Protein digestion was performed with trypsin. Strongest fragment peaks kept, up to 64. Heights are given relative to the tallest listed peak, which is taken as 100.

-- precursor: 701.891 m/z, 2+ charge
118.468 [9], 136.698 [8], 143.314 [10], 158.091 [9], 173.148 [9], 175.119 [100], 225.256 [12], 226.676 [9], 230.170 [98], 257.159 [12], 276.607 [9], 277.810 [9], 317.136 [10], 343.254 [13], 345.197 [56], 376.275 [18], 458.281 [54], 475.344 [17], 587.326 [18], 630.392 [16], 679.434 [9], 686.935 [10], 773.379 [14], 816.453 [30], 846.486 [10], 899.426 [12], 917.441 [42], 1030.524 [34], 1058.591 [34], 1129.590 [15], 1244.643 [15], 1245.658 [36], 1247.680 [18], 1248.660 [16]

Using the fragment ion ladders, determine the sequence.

The precursor's neutral mass is 1401.767 Da, given m/z 701.891 and charge 2+.

y series, reading in from the C-terminus, initial value water plus a proton (19.018):
y1 175.119: +156.101 = R
y? 630.392: +455.273 = residues not identified by this step
y? 816.453: +186.061 = maybe W, or A + D, or E + G; order not shown
y? 1058.591: +242.138 = maybe E + L/I; order not shown
Step from the last y ion to MH+: 344.18 = D with the terminal +229.16

We read the b series from the N-terminus, starting from a proton (1.007):
b1 345.197: +344.190 = D with the terminal +229.16
b2 458.281: +113.084 = L/I
b3 587.326: +129.045 = E
b5 773.379: +186.053 = maybe A + D, or E + G; order not shown
b7 917.441: +144.062 = maybe G + S; order not shown
b8 1030.524: +113.083 = L/I
b9 1129.590: +99.066 = V
The gap from the last b ion to the whole peptide (MH+, less water) is 255.17, which corresponds to maybe R + V; order not shown

Joining the ladders at b 1129.590 and y 175.119: 99.07 = V

What the steps support is [TMT6plex]-DLE[186.053 Da][144.062 Da]LVVR; they leave the rest open. Any L could be I.

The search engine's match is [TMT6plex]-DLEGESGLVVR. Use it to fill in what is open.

186.053 Da is GE, whose residues add up to 186.064.
144.062 Da is SG, whose residues add up to 144.053.
Its calculated mass is 1401.767 Da, and the precursor gives 1401.767.

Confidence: 99%
Fragment ions: 175.119 [y1]; 630.392 [y6]; 816.453 [y8]; 1058.591 [y10]; 345.197 [b1]; 458.281 [b2]; 587.326 [b3]; 773.379 [b5]; 917.441 [b7]; 1030.524 [b8]; 1129.590 [b9]; 158.091 [y1-NH3]; 257.159 [y2-NH3]; 899.426 [b7-H2O]; 230.170 [whole tag]